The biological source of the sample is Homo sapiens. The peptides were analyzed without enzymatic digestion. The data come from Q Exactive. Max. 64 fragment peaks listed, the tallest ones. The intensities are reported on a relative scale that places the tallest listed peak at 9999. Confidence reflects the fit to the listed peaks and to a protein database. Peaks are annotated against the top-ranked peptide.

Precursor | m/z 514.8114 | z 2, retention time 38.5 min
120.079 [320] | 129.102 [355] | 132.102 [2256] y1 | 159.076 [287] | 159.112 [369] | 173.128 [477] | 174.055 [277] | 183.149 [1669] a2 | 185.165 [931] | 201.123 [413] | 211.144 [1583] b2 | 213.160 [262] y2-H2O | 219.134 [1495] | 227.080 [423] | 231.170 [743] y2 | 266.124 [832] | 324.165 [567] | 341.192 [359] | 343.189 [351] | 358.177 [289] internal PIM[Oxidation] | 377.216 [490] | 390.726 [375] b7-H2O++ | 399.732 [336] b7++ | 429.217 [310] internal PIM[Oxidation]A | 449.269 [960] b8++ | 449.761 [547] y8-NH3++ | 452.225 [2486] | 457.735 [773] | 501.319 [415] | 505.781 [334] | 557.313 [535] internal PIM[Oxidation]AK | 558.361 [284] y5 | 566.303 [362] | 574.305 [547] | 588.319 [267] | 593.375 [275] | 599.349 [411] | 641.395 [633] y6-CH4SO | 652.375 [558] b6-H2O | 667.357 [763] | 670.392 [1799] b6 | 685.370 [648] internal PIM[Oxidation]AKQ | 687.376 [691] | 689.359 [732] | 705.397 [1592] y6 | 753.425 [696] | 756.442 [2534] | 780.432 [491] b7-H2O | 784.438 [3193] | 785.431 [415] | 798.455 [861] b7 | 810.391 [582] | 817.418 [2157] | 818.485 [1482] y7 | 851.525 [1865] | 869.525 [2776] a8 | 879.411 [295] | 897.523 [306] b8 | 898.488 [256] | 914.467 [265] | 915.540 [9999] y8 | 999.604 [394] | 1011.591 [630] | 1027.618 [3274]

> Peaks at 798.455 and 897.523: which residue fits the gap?
Measured gap 99.068 versus residue mass 99.068: a match to valine (V).

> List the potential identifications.
IPIM[Oxidation]AKQVL, high, 99%

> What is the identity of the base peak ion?
For m/z 915.540, the assignment is y8: the last 8 residues (PIMAKQVL), charge 1+.